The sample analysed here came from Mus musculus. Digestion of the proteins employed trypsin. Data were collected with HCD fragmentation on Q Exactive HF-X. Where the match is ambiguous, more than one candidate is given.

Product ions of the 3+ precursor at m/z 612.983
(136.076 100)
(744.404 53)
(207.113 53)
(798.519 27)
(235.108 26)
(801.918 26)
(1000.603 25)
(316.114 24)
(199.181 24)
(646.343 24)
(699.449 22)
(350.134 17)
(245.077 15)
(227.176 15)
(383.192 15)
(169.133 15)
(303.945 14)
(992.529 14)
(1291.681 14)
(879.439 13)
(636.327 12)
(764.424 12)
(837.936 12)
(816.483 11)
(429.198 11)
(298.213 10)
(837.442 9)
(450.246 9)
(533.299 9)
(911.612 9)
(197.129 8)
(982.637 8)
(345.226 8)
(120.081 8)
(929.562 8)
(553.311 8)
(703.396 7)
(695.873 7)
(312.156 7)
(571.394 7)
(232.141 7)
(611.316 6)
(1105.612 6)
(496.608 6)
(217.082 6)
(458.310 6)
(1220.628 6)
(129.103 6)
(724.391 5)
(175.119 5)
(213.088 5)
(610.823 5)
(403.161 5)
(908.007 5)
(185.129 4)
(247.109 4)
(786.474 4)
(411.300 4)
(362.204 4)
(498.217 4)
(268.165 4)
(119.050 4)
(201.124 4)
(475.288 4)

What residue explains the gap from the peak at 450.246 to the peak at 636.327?
The residue matching the gap of 186.081 is tryptophan (W), residue mass 186.079.

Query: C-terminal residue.
Arginine (R)

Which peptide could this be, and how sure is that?
YADPVADLLDKWGAFR (confidence 99%)

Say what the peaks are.
120.081 = F immonium, 136.076 = Y immonium, 169.133 = internal-PV-CO, 175.119 = y1, 197.129 = internal-PV, 199.181 = internal-LL-CO, 207.113 = a2, 213.088 = internal-DP, 227.176 = internal-LL, 235.108 = b2, 268.165 = internal-PVA, 312.156 = internal-DPV, 350.134 = b3, 383.192 = internal-ADPV, 450.246 = y4, 496.608 = y13^3, 553.311 = y9^2, 610.823 = y10^2, 636.327 = y5, 646.343 = y11^2, 695.873 = y12^2, 744.404 = y13^2, 764.424 = y6, 801.918 = y14^2, 837.442 = y15^2, 837.936 = y15^2+i, 879.439 = y7, 992.529 = y8, 1105.612 = y9, 1291.681 = y11
Apparently also in the isolation window: DEALVQLLLGR [z=2] - 232.141 = y2, 245.077 = b2, 316.114 = b3, 345.226 = y3, 429.198 = b4, 458.310 = y4, 571.394 = y5, 699.449 = y6, 798.519 = y7, 982.637 = y9